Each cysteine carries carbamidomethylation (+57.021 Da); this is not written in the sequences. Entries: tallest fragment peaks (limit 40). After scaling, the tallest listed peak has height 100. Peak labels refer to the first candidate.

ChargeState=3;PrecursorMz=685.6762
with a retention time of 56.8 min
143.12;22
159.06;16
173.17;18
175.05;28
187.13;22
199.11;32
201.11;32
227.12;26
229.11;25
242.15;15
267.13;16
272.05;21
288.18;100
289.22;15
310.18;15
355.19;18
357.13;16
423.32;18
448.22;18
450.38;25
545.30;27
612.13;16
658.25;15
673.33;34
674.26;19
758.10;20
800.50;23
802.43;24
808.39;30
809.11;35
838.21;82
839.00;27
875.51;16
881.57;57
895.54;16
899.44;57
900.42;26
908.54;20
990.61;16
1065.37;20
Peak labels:
175.05: y1
288.18: y2
545.30: y5
673.33: y6
802.43: y7
899.44: y8
450.38: y8^2
758.10: y13^2
143.12: b2
272.05: b3
908.54: b9
875.51: b17-H2O^2
674.26: y6 M+1
900.42: y8 M+1
Peptide: AAELGVHETFTPEQAADLR [0.99]
Modifications: none
Formula: C89H139N25O31
Error: -0.1 ppm
Intensity explained: 41%
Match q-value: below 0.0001
Protein: Zinc-type alcohol dehydrogenase (E subunit) AdhE (adhE1, I7F4P5)
Location: 231-249
Taxon: Mycolicibacterium smegmatis

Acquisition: Material from Mycolicibacterium smegmatis was analysed. Experimental condition: material: whole cells; medium: Middlebrook 7H9; time: mid-exponential phase (OD600 0.8); genotype: nagA deletion mutant. For digestion, trypsin was used. The measurements were made on Orbitrap Fusion. Fragment masses are of low resolution, good to about 0.5 m/z.